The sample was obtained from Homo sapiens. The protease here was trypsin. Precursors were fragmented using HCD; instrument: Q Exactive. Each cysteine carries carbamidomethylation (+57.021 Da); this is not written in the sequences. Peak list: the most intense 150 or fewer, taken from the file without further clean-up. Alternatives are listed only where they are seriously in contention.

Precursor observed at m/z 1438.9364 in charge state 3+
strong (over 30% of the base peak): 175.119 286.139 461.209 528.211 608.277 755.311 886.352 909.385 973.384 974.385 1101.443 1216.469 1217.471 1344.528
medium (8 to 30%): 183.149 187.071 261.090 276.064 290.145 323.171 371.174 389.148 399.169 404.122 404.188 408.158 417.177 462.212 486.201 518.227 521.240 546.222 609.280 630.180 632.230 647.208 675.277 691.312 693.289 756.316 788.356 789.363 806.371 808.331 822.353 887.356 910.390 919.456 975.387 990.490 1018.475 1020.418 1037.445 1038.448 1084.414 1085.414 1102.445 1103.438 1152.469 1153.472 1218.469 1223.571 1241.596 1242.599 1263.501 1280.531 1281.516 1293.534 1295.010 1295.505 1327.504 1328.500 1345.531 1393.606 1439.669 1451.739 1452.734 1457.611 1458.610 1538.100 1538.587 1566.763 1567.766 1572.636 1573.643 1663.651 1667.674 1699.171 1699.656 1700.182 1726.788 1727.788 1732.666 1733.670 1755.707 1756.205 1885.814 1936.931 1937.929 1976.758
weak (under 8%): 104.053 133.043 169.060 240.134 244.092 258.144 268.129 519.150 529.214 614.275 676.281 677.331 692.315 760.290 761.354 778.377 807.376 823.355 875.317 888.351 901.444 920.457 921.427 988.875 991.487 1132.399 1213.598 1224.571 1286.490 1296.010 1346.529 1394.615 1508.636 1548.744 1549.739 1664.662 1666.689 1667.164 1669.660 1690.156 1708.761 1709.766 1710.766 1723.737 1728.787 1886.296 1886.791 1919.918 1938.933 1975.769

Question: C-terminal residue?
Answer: Residue: arginine (R).

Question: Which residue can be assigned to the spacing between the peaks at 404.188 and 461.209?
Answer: The gap comes to 57.021. The residue that fits is glycine (G), residue mass 57.021.

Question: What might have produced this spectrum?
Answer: EGVMEFLLANHPLDCPICDQGGECDLQDQSMM[Oxidation]FGNDR
Estimated confidence: near certain, 98%

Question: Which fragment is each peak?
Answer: imm M at 104.053; imm C(cam) at 133.043; b(2)-H2O at 169.060; y(1) at 175.119; b(2) at 187.071; int DQ at 244.092; a(3) at 258.144; int ME at 261.090; b(3)-H2O at 268.129; int DC at 276.064; b(3) at 286.139; y(2) at 290.145; int CPI at 371.174; int LDC at 389.148; b(4)-H2O at 399.169; int CDQ at 404.122; y(3) at 404.188; int MEF at 408.158; b(4) at 417.177; y(4) at 461.209; y(4) isotope at 462.212; int PLDC at 486.201; a(5) at 518.227; int MEFL at 521.240; b(5)-H2O at 528.211; b(5)-H2O isotope at 529.214; b(5) at 546.222; y(5) at 608.277; y(5) isotope at 609.280; b(6)-H2O at 675.277; b(6)-H2O isotope at 676.281; y(6)-CH4SO at 691.312; y(6)-CH4SO isotope at 692.315; b(6) at 693.289; y(6) at 755.311; y(6) isotope at 756.316; a(7) at 778.377; b(7)-H2O at 788.356; b(7)-H2O isotope at 789.363; b(7) at 806.371; b(7) isotope at 807.376; y(7)-CH4SO at 822.353; y(7)-CH4SO isotope at 823.355; y(7) at 886.352; y(7) isotope at 887.356; b(8)-H2O at 901.444; y(8)-CH4SO at 909.385; y(8)-CH4SO isotope at 910.390; b(8) at 919.456; b(8) isotope at 920.457; y(8) at 973.384; y(8) isotope at 974.385; y(8) 2nd isotope at 975.387; b(9) at 990.490; b(9) isotope at 991.487; y(9)-CH4SO at 1037.445; y(9)-CH4SO isotope at 1038.448; y(9)-NH3 at 1084.414; y(9)-NH3 isotope at 1085.414; y(9) at 1101.443; y(9) isotope at 1102.445; y(10)-CH4SO at 1152.469; y(10)-CH4SO isotope at 1153.472; a(11) at 1213.598; y(10) at 1216.469; y(10) isotope at 1217.471; y(10) 2nd isotope at 1218.469; b(11) at 1241.596; b(11) isotope at 1242.599; y(11)-CH4SO at 1280.531; y(22)-NH3++ at 1286.490; y(22)++ at 1295.010; y(22)++ isotope at 1295.505; y(22)++ 2nd isotope at 1296.010; y(11)-NH3 at 1327.504; y(11)-NH3 isotope at 1328.500; y(11) at 1344.528; y(11) isotope at 1345.531; y(11) 2nd isotope at 1346.529; y(12)-CH4SO at 1393.606; y(12)-CH4SO isotope at 1394.615; b(13) at 1451.739; b(13) isotope at 1452.734; y(12) at 1457.611; y(12) isotope at 1458.610; y(13)-CH4SO at 1508.636; b(14)-H2O at 1548.744; b(14)-H2O isotope at 1549.739; b(14) at 1566.763; b(14) isotope at 1567.766; y(13) at 1572.636; y(13) isotope at 1573.643; y(29)-NH3++ at 1690.156; b(15) at 1726.788; b(15) isotope at 1727.788; b(15) 2nd isotope at 1728.787; y(14) at 1732.666; y(14) isotope at 1733.670; b(17) at 1936.931; b(17) isotope at 1937.929; b(17) 2nd isotope at 1938.933; y(17) at 1975.769; y(17) isotope at 1976.758

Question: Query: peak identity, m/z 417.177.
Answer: The peak at m/z 417.177 is b(4): the first 4 residues (EGVM), charge 1+.

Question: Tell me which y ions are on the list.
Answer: y1, y2, y3, y4, y5, y6, y7, y8, y9, y10, y11, y12, y13, y14, y17 and y22.